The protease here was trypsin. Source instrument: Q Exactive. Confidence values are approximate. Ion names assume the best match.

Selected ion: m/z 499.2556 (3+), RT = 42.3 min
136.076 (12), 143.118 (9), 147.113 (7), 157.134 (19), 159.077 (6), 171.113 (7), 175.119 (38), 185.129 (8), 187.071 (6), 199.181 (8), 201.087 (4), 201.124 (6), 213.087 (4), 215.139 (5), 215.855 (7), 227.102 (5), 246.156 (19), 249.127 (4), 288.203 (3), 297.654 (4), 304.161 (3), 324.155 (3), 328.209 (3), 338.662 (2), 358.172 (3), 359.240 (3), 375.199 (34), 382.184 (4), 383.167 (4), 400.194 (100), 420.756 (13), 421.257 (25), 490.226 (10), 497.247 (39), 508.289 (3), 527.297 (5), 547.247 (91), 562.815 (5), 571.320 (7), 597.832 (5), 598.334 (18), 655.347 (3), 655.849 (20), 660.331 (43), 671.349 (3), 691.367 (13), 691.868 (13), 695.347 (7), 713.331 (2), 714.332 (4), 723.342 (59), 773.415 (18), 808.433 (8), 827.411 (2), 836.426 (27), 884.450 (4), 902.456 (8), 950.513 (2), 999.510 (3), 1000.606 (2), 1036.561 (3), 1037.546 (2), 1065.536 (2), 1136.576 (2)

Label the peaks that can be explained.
{"y1": 175.12, "y2": 304.16, "y3": 375.20, "y4": 490.23, "y5": 547.25, "y6": 660.33, "y7": 773.42, "y8": 902.46, "y9": 999.51, "b4": 400.19, "b5": 497.25, "b5²⁺": 249.13, "b6²⁺": 297.65, "b7": 723.34, "b8": 836.43, "y3-NH3": 358.17, "y8-H2O": 884.45, "b4-H2O": 382.18, "b4-NH3": 383.17, "a7": 695.35, "a8": 808.43, "int IG-CO": 143.12, "int N(deam)A-CO": 159.08, "int IG": 171.11, "int N(deam)A": 187.07, "int AE": 201.09, "int DP": 213.09, "int PQ(deam)": 227.10, "int PPQ(deam)": 324.16}

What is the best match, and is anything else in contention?
RAGDPPQ(deam)LIGN(deam)AER (confidence 99%)

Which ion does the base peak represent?
Identity of m/z 400.194: b4 - the first 4 residues (RAGD), charge 1+.

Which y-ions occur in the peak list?
y1, y2, y3, y4, y5, y6, y7, y8 and y9.

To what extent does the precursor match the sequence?
Calculation gives m/z 499.2548, hence an error of +1.5 ppm.

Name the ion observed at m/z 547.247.
The annotation at m/z 547.247 is y5, which stands for the last 5 residues (GNAER), charge 1+.